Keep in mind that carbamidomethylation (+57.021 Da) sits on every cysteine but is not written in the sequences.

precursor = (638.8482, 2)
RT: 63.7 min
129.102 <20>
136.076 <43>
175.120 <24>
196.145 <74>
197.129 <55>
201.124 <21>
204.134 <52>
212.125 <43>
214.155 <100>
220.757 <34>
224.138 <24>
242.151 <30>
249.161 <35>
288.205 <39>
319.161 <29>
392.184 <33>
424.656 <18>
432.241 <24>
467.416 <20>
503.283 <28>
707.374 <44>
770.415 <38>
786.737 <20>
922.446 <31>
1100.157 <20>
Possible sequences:
#1 QILSQGFALDGK: 99%
Modified residues: none
Formula: C57H93N15O18
Mass error: -0.4 ppm
Share of listed intensity explained: 45%
Cleavages seen: 7 of 11
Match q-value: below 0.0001
Source protein: Isoleucine--tRNA ligase (ileS, Q04JB0)
Protein's organism: Streptococcus pneumoniae
Measured neutral mass: 1275.682 Da
Order not shown by the fragments: Q1-I2, S4-Q5, G6-F7, G11-K12
Peaks accounted for:
y2 +GK 204.134
y3 +D 319.161
y4 +L 432.241
y5 +A 503.283
y7 +GF 707.374
y9 +SQ 922.446
b2 +QI 242.151
y1-H2O 129.102
b2-H2O 224.138
a2 214.155
internal LS 201.124

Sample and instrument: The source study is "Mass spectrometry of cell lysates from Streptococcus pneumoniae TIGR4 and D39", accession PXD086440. Organisms in this study: Streptococcus pneumoniae TIGR4 and Streptococcus pneumoniae D39. Digestion of the proteins employed trypsin. Instrument = Q Exactive HF.